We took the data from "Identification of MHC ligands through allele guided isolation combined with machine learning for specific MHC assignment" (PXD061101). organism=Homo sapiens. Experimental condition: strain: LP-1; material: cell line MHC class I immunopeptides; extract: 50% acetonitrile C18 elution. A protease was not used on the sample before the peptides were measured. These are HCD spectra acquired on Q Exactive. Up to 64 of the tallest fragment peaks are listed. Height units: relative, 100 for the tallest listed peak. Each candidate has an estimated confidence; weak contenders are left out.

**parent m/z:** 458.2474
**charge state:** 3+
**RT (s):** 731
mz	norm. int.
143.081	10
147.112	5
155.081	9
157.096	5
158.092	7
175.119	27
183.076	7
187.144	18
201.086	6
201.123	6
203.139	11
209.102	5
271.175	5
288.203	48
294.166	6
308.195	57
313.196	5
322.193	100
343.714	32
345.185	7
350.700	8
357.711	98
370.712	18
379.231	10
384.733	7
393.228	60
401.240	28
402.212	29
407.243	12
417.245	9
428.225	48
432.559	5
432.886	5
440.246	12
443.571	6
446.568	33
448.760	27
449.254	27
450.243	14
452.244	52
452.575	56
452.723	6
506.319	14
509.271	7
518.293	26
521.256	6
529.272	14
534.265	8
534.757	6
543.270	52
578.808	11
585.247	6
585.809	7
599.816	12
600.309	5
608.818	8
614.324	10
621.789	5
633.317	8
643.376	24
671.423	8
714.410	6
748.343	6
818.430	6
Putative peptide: QARLRDDTELR [high, 99%]
Modifications: none
Formula: C55H97N21O20
Calculated mass: 1371.7219 Da
Precursor mass error: -1.1 ppm
Cleavages seen: 8 of 10
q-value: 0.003
Precursor neutral mass: 1371.720 Da
Order taken from the database: Q1-R3
Ion assignments: y1 (175.119), y2 (288.203), y3 (417.245), y4 (518.293), y5 (633.317), y6 (748.343), y7²⁺ (452.723), y8²⁺ (509.271), b5²⁺ (313.196), b6²⁺ (370.712), b7²⁺ (428.225), b9²⁺ (543.270), b10²⁺ (599.816), y1-NH3 (158.092), y2-NH3 (271.175), y9-NH3²⁺ (578.808), y10-NH3²⁺ (614.324), b2-NH3 (183.076), b9-H2O²⁺ (534.265), b9-NH3²⁺ (534.757), parent-H2O³⁺ (452.244), parent-NH3³⁺ (452.575)